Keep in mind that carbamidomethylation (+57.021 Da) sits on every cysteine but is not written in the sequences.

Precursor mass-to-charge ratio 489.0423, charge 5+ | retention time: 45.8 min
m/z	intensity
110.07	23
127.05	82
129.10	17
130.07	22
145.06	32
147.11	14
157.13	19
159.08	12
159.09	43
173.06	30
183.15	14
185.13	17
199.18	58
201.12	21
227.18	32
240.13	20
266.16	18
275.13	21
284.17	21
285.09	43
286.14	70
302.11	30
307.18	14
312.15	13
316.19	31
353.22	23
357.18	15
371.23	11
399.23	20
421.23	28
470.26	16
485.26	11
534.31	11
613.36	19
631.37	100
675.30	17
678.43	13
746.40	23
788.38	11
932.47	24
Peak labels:
  147.11 y1 +K
  284.17 y2 +H
  421.23 y3 +H
  534.31 y4 +L
  631.37 y5 +P
  316.19 y5²⁺
  746.40 y6 +D
  932.47 y7 +W
  173.06 b2 +GD
  286.14 b3 +L
  399.23 b4 +L
  470.26 b5 +A
  129.10 y1-H2O
  266.16 y2-H2O
  145.06 a2
  371.23 a4
  157.13 int(LA-CO)
  159.08 int(AS)
  185.13 int(LA)
  199.18 int(LL-CO)
  227.18 int(LL)
  275.13 int(HH)
  302.11 int(WD)
  485.26 int(PLHH)
  110.07 immonium H
  159.09 immonium W
Proposed peptides: {"GDLLASGSDDQHTIVWDPLHHK": 0.99}
Elemental formula: C107H161N31O35
Monoisotopic mass: 2440.1771 Da
Mass error: -0.8 ppm
Bonds covered: 11 of 21
Organism: Homo sapiens
Stretches of unproven order: G1-D2, S6-V15

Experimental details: In terms of species, the sample is from Homo sapiens. The proteins had been digested by trypsin. Dissociation method: HCD.